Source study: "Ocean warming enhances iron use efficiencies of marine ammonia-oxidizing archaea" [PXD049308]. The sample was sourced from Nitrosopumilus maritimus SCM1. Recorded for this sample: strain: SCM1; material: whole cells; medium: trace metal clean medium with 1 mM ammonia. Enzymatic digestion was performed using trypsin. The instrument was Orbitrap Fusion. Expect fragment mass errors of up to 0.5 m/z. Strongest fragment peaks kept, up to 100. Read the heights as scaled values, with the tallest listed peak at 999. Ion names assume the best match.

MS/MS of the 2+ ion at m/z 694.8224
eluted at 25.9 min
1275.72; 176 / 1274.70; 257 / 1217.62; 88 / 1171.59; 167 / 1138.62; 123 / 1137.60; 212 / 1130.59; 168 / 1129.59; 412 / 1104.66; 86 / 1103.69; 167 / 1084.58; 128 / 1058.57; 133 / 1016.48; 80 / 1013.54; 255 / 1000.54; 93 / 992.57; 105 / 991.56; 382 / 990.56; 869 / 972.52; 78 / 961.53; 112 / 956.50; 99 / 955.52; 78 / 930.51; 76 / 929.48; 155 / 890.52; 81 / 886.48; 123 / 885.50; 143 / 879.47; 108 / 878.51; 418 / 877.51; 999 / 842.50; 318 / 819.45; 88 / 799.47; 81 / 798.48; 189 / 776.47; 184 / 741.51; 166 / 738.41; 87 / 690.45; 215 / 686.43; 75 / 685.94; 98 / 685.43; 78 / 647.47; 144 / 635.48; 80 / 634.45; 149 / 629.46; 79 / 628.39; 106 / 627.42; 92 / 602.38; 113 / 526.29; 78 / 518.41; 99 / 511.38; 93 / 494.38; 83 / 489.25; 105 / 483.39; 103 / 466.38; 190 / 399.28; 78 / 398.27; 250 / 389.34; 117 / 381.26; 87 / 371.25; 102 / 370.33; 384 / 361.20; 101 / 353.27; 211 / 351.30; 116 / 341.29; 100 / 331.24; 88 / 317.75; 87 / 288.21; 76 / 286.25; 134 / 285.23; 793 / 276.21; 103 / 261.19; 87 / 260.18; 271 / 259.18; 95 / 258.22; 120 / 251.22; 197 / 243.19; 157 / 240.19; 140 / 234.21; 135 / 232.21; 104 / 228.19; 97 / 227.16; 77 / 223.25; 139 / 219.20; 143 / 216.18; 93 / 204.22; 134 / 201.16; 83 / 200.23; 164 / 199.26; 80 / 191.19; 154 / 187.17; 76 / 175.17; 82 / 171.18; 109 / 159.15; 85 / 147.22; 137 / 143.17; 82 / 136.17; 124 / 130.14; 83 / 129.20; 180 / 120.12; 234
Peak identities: 147.22 [y1 +K], 204.22 [y2 +G], 351.30 [y3 +F], 741.51 [y6 +YQV], 798.48 [y7 +G], 929.48 [y8 +M], 1058.57 [y9 +E], 1129.59 [y10 +A], 260.18 [b2 +VC[Carbamidomethyl]], 331.24 [b3 +A], 129.20 [y1-H2O], 187.17 [y2-NH3], 232.21 [a2], 685.94 [prec-H2O 2+], 120.12 [immonium F], 136.17 [immonium Y], 799.47 [y7 isotope], 930.51 [y8 isotope], 1130.59 [y10 isotope]
Putative peptide: VC[Carbamidomethyl]AEMGYQVFGK
Estimated confidence: very likely
Modifications: carbamidomethylation on C2; Elemental formula: C61H93N15O18S2; Source protein: Pyruvate flavodoxin/ferredoxin oxidoreductase domain protein (Nmar_0413, A9A5B0); Protein positions: 28-39; Organism: Nitrosopumilus maritimus; Order not fixed by the main ion series: V1-C2, Y7-V9